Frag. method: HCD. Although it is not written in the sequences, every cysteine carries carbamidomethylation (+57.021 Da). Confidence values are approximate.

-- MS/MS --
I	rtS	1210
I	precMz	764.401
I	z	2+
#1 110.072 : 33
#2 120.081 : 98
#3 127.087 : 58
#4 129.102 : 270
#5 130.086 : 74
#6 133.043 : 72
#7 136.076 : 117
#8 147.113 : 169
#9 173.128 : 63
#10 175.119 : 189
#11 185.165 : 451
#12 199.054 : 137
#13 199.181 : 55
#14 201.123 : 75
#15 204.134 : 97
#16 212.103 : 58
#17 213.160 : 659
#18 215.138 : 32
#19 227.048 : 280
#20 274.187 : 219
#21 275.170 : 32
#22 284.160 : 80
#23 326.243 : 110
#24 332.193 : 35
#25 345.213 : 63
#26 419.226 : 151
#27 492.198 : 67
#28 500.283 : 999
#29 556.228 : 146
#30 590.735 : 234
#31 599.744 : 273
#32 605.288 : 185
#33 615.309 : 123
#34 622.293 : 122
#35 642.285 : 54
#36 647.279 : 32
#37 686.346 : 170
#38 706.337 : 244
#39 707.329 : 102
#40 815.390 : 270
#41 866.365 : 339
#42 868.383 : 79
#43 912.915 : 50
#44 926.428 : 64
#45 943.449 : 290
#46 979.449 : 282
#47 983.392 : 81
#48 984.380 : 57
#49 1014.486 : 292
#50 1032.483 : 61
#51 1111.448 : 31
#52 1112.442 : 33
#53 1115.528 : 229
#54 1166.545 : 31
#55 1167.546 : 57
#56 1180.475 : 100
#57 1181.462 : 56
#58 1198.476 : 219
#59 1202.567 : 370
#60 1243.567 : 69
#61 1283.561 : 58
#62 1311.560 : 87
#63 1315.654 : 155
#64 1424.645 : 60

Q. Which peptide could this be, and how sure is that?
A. VLLSTAQEADPEVR [0.99]

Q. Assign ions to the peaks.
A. 173.128: internal LS-CO, 175.119: y1, 185.165: a2, 201.123: internal LS, 213.160: b2, 274.187: y2, 326.243: b3, 500.283: y4, 615.309: y5, 686.346: y6, 815.390: y7, 926.428: y8-NH3, 943.449: y8, 1014.486: y9, 1115.528: y10, 1202.567: y11, 1315.654: y12